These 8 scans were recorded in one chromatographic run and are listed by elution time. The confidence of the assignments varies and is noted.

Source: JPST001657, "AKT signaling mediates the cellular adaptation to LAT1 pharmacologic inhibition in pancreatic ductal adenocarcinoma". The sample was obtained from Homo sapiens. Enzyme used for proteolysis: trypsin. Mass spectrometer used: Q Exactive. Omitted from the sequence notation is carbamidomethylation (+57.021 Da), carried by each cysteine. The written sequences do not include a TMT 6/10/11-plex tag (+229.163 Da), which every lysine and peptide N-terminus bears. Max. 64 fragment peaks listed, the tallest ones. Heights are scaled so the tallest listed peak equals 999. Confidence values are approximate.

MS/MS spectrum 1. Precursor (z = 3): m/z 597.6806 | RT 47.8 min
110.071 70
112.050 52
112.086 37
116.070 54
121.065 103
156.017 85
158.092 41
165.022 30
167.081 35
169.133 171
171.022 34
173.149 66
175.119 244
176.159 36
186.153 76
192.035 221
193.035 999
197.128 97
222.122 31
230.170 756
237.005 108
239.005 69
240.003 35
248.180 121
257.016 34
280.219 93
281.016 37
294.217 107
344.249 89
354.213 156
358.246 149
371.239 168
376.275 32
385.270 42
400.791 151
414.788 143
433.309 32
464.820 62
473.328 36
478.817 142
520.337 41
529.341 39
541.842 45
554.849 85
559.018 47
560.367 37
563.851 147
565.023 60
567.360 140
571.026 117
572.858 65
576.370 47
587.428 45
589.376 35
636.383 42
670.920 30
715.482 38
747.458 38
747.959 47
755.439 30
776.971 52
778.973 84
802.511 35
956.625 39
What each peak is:
y1 +R 175.119
y3 +PV 371.239
y5 +PV 567.360
b1 +K 587.428
b1++ 294.217
b2 +Q 715.482
b2++ 358.246
b3++ +I 414.788
b4 +Q 956.625
b4++ 478.817
b5++ +T 529.341
y1-NH3 158.092
y3-NH3 354.213
y6-H3PO4 636.383
b5-H2O++ 520.337
b6-H3PO4++ 563.851
precursor-H3PO4+++ 565.023
immonium R-NH3 112.086
intact tag 230.170
ID: KQIQTS[+79.9663]PVPVR
Confidence: probable

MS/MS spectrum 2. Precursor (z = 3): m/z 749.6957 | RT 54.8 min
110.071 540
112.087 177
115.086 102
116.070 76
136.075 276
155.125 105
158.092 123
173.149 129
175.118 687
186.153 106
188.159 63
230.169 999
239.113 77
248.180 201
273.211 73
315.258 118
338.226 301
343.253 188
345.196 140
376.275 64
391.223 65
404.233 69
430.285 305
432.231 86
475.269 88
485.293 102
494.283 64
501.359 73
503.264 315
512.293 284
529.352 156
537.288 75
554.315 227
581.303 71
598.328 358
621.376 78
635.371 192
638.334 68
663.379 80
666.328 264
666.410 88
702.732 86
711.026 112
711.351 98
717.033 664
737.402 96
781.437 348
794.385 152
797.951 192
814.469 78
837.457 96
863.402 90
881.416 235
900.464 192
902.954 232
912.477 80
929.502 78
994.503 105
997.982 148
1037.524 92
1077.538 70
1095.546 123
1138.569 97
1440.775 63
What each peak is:
y1 +R 175.118
b1 +D 345.196
b2 +S 432.231
b3 +A 503.264
b4 +Y 666.328
b5 +Q 794.385
b6 +S 881.416
b7 +I 994.503
b8 +T 1095.546
y1-NH3 158.092
y6-H3PO4 598.328
y16-H3PO4++ 902.954
b6-H2O 863.402
b8-H2O 1077.538
a2 404.233
a3 475.269
a4 638.334
precursor-H3PO4+++ 717.033
int TH 239.113
immonium H 110.071
immonium R-NH3 112.087
immonium Y 136.075
intact tag 230.169
ID: DSAYQSITHYRPVS[+79.9663]ASR
Confidence: probable
Next best: DSAYQSITHYRPVSAS[+79.9663]R - unlikely
Same sequence; the site is what is uncertain.

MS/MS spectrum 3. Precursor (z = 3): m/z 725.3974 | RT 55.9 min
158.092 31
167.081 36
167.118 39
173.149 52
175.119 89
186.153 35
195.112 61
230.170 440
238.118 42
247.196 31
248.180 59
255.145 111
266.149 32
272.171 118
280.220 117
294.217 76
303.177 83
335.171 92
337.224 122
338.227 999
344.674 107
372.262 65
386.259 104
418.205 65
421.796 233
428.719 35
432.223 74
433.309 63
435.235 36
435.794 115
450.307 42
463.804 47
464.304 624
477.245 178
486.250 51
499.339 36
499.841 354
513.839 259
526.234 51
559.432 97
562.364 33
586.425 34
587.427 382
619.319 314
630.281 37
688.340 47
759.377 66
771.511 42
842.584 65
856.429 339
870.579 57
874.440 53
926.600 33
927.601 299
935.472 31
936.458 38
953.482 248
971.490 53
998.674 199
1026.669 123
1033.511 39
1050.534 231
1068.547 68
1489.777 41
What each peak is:
y1 +R 175.119
y2 +P 272.171
y3 +Y 435.235
y5 +PS 619.319
y9++ 526.234
b1 +K 587.427
b1++ 294.217
b3 +PS 771.511
b3++ 386.259
b4 +V 870.579
b4++ 435.794
b5 +G 927.601
b5++ 464.304
b6 +V 1026.669
b6++ 513.839
b7++ +P 562.364
y1-NH3 158.092
y2-NH3 255.145
y3-NH3 418.205
y6-H3PO4 688.340
y6-H3PO4++ 344.674
y7-H3PO4 759.377
y8-H3PO4 856.429
y8-H3PO4++ 428.719
y9-H3PO4 953.482
y9-H3PO4++ 477.245
y10-H3PO4 1050.534
y15-H3PO4 1489.777
a1 559.432
a4 842.584
a6 998.674
int PP-CO 167.118
int PP 195.112
int PPA 266.149
intact tag 230.170
ID: KPSVGVPPPAS[+79.9663]PSYPR
Confidence: confident

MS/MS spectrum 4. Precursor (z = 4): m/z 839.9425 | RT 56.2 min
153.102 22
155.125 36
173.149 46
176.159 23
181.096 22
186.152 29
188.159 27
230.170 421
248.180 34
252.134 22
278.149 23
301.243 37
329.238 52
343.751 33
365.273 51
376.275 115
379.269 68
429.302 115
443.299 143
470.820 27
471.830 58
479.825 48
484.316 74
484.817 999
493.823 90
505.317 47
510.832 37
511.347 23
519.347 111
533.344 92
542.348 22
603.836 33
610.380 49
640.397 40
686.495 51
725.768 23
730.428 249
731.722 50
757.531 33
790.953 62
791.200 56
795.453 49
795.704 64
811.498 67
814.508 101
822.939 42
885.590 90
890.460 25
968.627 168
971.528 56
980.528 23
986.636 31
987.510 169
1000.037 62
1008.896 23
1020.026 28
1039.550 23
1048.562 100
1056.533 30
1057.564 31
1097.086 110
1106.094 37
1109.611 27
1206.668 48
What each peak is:
y1 +K 376.275
y2 +E 505.317
y4 +PQ 730.428
y5 +C 890.460
y6 +P 987.510
b1 +V 329.238
b2 +K 686.495
b2++ 343.751
b3 +A 757.531
b3++ 379.269
b4 +Q 885.590
b4++ 443.299
y7-H3PO4 1056.533
y11-H3PO4++ 822.939
y14-H3PO4++ 971.528
y15-H3PO4++ 1000.037
y16-H3PO4++ 1048.562
y17-H3PO4++ 1097.086
b5-H3PO4 968.627
b5-H3PO4++ 484.817
b6-H3PO4++ 533.344
b8-H3PO4++ 610.380
a1 301.243
int PPG 252.134
int KA 429.302
intact tag 230.170
ID: VKAQT[+79.9663]PPGPSLSGSKS[+79.9663]PCPQEK
Confidence: likely
Next best: VKAQT[+79.9663]PPGPSLSGS[+79.9663]KSPCPQEK - unlikely; VKAQT[+79.9663]PPGPSLS[+79.9663]GSKSPCPQEK - unlikely
Same sequence; the site is what is uncertain.

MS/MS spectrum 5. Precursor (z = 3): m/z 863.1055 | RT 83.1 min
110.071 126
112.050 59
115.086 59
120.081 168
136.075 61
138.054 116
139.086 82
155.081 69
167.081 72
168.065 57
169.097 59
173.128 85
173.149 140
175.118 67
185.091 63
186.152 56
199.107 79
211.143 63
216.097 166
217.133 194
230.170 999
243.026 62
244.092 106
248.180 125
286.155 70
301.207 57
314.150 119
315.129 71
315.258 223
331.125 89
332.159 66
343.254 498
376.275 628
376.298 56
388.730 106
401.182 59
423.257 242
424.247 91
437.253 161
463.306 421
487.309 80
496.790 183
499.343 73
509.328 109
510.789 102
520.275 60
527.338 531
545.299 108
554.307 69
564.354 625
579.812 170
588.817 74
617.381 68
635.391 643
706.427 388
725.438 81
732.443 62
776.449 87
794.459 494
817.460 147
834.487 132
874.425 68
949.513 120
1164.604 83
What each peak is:
y1 +K 376.275
y2 +S 463.306
y3 +T 564.354
y4 +A 635.391
y5 +A 706.427
y6 +Q 834.487
y7 +D 949.513
y9 +SQ 1164.604
b1 +L 343.254
b3 +PS 527.338
b5 +PT 725.438
y4-H2O 617.381
y6-NH3 817.460
b3-H2O 509.328
b6-H3PO4 794.459
b6-H2O 874.425
a1 315.258
a3 499.343
int PS-H2O 167.081
int PS 185.091
int PT 199.107
int SQ 216.097
int QD 244.092
int PFS-H2O 314.150
int DQA 315.129
int SQD 331.125
int PFS 332.159
immonium F 120.081
intact tag 230.170
ID: LPSPTS[+79.9663]PFSSLSQDQAATSK
Confidence: probable

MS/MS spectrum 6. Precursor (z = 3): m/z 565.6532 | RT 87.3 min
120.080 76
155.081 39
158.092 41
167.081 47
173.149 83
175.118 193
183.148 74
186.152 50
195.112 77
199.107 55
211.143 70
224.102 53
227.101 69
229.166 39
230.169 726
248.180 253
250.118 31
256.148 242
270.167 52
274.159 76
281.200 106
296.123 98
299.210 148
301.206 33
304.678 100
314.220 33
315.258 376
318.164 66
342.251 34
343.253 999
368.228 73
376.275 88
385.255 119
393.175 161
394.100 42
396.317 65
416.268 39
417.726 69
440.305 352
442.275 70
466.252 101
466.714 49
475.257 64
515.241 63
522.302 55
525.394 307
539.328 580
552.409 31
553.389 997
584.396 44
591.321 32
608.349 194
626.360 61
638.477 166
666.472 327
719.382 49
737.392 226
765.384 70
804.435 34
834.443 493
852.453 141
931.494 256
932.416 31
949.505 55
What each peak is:
y1 +R 175.118
y3 +PL 385.255
y4 +G 442.275
y5 +P 539.328
y5++ 270.167
y8 +PES[+79.9663] 932.416
y8++ 466.714
y9++ +P 515.241
b1 +L 343.253
b2 +P 440.305
b3 +L 553.389
b4 +L 666.472
y1-NH3 158.092
y3-NH3 368.228
y5-NH3 522.302
y6-H3PO4 608.349
y6-H3PO4++ 304.678
y7-H3PO4 737.392
y8-H3PO4 834.443
y8-H3PO4++ 417.726
y9-H3PO4 931.494
y9-H3PO4++ 466.252
a1 315.258
a3 525.394
a4 638.477
int PG 155.081
int PL-CO 183.148
int PP 195.112
int PE-CO 199.107
int PL 211.143
int PE 227.101
int PES[+79.9663] 394.100
intact tag 230.169
ID: LPLLPPES[+79.9663]PGPLR
Confidence: confident

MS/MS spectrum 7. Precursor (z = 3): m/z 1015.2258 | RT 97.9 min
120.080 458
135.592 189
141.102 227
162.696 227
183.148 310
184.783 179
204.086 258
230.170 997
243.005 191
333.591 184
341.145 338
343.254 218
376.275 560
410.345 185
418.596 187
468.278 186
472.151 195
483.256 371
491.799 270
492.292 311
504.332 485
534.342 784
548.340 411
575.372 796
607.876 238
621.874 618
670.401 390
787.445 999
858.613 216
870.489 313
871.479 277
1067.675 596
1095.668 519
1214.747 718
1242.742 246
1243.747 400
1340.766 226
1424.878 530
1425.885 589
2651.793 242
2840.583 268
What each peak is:
y1 +K 376.275
y2 +Q 504.332
y3 +A 575.372
y5 +PD 787.445
b7++ 491.799
b8 +I 1095.668
b8++ 548.340
b9 +F 1242.742
b9++ 621.874
b10++ +P 670.401
y6-H3PO4 870.489
y7-H3PO4++ 492.292
a8 1067.675
a9 1214.747
int PAGD 341.145
int PISLG 468.278
immonium F 120.080
intact tag 230.170
ID: ERPISLGIFPLPAGDGLLT[+79.9663]PDAQK
Confidence: probable

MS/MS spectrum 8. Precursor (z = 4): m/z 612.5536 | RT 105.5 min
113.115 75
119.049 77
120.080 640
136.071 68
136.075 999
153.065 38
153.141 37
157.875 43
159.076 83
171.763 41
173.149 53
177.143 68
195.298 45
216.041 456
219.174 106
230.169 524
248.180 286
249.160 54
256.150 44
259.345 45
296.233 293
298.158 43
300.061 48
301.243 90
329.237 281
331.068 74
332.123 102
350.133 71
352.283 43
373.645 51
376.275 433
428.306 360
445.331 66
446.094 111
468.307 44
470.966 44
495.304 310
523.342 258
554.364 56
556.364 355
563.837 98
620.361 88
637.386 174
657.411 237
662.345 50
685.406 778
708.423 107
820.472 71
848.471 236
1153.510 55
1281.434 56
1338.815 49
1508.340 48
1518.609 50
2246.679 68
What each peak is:
y1 +K 376.275
y2 +F 523.342
y3 +N 637.386
y4 +A 708.423
y7 +SDY[+79.9663] 1153.510
b1 +V 329.237
b2 +V 428.306
b3 +Q 556.364
b4 +E 685.406
b5 +Y 848.471
y3-NH3 620.361
a1 301.243
a4 657.411
a5 820.472
int FSD-H2O 332.123
int FSD 350.133
int SDY[+79.9663] 446.094
immonium F 120.080
immonium Y 136.075
immonium Y(ph) 216.041
intact tag 230.169
ID: VVQEYIDAFSDY[+79.9663]ANFK
Confidence: possible
Next best: VVQEYIDAFS[+79.9663]DYANFK - possible
Same sequence; the site is what is uncertain.